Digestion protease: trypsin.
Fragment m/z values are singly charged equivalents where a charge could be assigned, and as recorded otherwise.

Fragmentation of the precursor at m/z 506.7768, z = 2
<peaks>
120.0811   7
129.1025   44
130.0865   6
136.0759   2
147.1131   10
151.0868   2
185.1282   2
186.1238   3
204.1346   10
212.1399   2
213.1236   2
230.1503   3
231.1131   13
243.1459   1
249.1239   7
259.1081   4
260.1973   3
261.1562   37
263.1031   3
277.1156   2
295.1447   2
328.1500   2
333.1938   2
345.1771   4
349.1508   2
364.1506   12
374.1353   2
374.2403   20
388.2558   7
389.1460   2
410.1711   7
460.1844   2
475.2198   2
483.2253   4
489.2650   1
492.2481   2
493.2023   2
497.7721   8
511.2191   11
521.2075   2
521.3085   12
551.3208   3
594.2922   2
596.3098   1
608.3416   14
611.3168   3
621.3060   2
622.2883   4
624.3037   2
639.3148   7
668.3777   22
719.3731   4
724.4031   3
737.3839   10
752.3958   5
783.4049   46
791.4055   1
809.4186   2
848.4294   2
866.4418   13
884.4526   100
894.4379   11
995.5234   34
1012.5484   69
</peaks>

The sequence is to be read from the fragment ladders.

In neutral form, the 2+ precursor at m/z 506.7768 has a mass of 1011.539 Da.

The y ladder begins at 19.018 (water plus a proton) and is read from the C-terminus:
y1 147.1131: +128.0953 = K
y2 204.1346: +57.0215 = G
y3 261.1562: +57.0216 = G
y4 374.2403: +113.0841 = L/I
y5 521.3085: +147.0682 = F
y6 668.3777: +147.0692 = F
y7 783.4049: +115.0272 = D
y8 884.4526: +101.0477 = T
Interval from the last y ion to the full peptide (MH+): 128.09 = K

Reading the b ions from the N-terminus, with a proton (1.007) as the start:
b2 230.1503: +229.1430 = possibly K + T
b3 345.1771: +115.0268 = D
b4 492.2481: +147.0710 = F
b5 639.3148: +147.0667 = F
b6 752.3958: +113.0810 = L/I
b7 809.4186: +57.0228 = G
b8 866.4418: +57.0232 = G
Interval from the last b ion to the full peptide (MH+ less H2O): 128.09 = K

Peptide match KTDFFIGGK; calc. mass 1011.539 Da. The steps do not tell L from I, so the letters chosen there are not shown by the ladders.

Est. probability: 99%
Annotation: 120.0811: Imm-F, 129.1025: y1-H2O, 130.0865: y1-NH3, 147.1131: y1, 186.1238: y2-H2O, 204.1346: y2, 212.1399: b2-H2O, 213.1236: b2-NH3, 230.1503: b2, 243.1459: y3-H2O, 261.1562: y3, 263.1031: int DF, 295.1447: int FF, 328.1500: b3-NH3, 345.1771: b3, 364.1506: int TDF, 374.2403: y4, 410.1711: int DFF, 475.2198: b4-NH3, 492.2481: b4, 497.7721: prec-H2O++, 511.2191: int TDFF, 521.3085: y5, 611.3168: a5, 621.3060: b5-H2O, 622.2883: b5-NH3, 639.3148: b5, 668.3777: y6, 724.4031: a6, 752.3958: b6, 783.4049: y7, 791.4055: b7-H2O, 809.4186: b7, 848.4294: b8-H2O, 866.4418: b8, 884.4526: y8, 1012.5484: prec